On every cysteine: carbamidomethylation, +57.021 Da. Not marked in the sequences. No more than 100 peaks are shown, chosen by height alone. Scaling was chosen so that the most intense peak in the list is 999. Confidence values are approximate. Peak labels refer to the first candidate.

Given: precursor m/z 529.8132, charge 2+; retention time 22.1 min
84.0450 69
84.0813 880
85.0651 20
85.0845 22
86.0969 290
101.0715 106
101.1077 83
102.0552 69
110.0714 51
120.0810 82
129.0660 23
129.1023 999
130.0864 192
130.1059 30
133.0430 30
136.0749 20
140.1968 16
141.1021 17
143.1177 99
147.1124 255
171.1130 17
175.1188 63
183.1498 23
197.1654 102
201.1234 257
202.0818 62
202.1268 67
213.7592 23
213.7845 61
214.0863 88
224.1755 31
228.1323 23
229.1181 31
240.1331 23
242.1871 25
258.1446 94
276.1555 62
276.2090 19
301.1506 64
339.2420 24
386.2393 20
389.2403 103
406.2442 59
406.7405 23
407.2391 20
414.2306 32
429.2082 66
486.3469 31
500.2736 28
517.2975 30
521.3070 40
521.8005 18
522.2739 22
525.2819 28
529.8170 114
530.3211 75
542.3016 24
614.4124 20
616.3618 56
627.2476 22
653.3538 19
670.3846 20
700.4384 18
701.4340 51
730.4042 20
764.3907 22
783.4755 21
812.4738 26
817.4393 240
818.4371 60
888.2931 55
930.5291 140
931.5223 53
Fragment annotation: [(147.11, "y1 +K"), (276.16, "y2 +E"), (389.24, "y3 +L"), (517.30, "y4 +Q"), (616.36, "y5 +V"), (730.40, "y6 +N"), (817.44, "y7 +S"), (930.53, "y8 +L"), (242.19, "b2 +KL"), (670.38, "b6"), (783.48, "b7 +L"), (129.10, "y1-H2O"), (130.09, "y1-NH3"), (258.14, "y2-H2O"), (500.27, "y4-NH3"), (224.18, "b2-H2O"), (653.35, "b6-NH3"), (101.11, "a1"), (521.31, "precursor-NH3 2+"), (529.82, "precursor 2+"), (301.15, "int SNV"), (429.21, "int SNVQ"), (84.05, "immonium E-H2O"), (84.08, "immonium K-NH3"), (86.10, "immonium L/I"), (101.07, "immonium Q"), (102.06, "immonium E"), (85.08, "immonium K-NH3 isotope"), (130.11, "y1-H2O isotope"), (530.32, "precursor 2+ isotope"), (818.44, "y7 isotope")]
Rank 1: KLSNVQLEK 99%
PTMs: none
Molecular formula: C46H83N13O15
Calculated mass: 1057.6132 Da
Precursor error: -1.2 ppm
Bond coverage: 8 of 8
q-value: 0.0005
Measured neutral mass: 1057.612 Da
Stretches of unproven order: none

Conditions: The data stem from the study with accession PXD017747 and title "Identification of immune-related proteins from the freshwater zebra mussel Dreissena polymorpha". The biological source of the sample is Dreissena polymorpha. Proteolytic enzyme: trypsin. Instrument of acquisition: Q Exactive HF.